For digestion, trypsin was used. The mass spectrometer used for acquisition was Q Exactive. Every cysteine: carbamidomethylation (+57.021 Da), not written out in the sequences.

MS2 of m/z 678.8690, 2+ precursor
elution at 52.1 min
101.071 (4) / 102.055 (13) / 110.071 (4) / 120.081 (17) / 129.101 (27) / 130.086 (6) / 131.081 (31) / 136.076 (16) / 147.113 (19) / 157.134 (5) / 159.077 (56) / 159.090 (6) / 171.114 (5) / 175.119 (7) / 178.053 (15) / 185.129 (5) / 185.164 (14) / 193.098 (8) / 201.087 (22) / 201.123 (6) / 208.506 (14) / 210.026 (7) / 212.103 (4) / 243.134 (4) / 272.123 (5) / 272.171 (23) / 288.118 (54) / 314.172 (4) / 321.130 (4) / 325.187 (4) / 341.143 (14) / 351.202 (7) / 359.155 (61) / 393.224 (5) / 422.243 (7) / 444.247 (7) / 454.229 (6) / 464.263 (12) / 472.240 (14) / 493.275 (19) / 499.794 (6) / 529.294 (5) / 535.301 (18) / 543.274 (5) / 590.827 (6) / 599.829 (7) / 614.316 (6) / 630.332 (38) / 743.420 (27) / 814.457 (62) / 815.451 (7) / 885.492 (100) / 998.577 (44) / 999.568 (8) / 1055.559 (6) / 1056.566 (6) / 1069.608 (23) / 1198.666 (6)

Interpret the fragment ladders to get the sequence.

Precursor m/z 678.8690 at 2+ works out to 1355.723 Da neutral mass.

y series, read from the C-terminus, beginning at water plus a proton (19.018):
y1 147.113: +128.095 = K
y3 351.202: +204.089 = a gap that fits F + G (order open)
y4 422.243: +71.041 = A
y5 493.275: +71.032 = A
y6 630.332: +137.057 = H
y7 743.420: +113.088 = L/I
y8 814.457: +71.037 = A
y9 885.492: +71.035 = A
y10 998.577: +113.085 = L/I
y11 1069.608: +71.031 = A
y12 1198.666: +129.058 = E
Whole peptide (MH+) minus the last y ion: 158.06 = a gap that fits A + S, or G + T (order open)

b ions, from the N-terminus, starting at a proton (1.007):
b2 159.077: +158.070 = a gap that fits A + S, or G + T (order open)
b3 288.118: +129.041 = E
b4 359.155: +71.037 = A
b5 472.240: +113.085 = L/I
b6 543.274: +71.034 = A
b7 614.316: +71.042 = A

The steps fix {158.070}EALAALHAA{204.089}K, where a mass stands for residues that they leave open. I and L are not distinguished.

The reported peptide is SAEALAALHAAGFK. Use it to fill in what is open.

158.070 Da is SA, whose residues add up to 158.069.
204.089 Da is GF, whose residues add up to 204.090.
Whole peptide: calculated 1355.720 Da, measured 1355.723.

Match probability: 99%
Peak labels: 147.11 y1 | 351.20 y3 | 422.24 y4 | 493.28 y5 | 630.33 y6 | 743.42 y7 | 814.46 y8 | 885.49 y9 | 998.58 y10 | 499.79 y10^2+ | 1069.61 y11 | 535.30 y11^2+ | 1198.67 y12 | 599.83 y12^2+ | 159.08 b2 | 288.12 b3 | 359.16 b4 | 472.24 b5 | 543.27 b6 | 614.32 b7 | 129.10 y1-H2O | 130.09 y1-NH3 | 590.83 y12-H2O^2+ | 341.14 b4-H2O | 454.23 b5-H2O | 131.08 a2 | 444.25 a5 | 157.13 int. AL-CO | 185.13 int. AL | 201.09 int. AE | 272.12 int. AEA | 314.17 int. EAL | 393.22 int. AALH | 102.06 imm E | 110.07 imm H | 120.08 imm F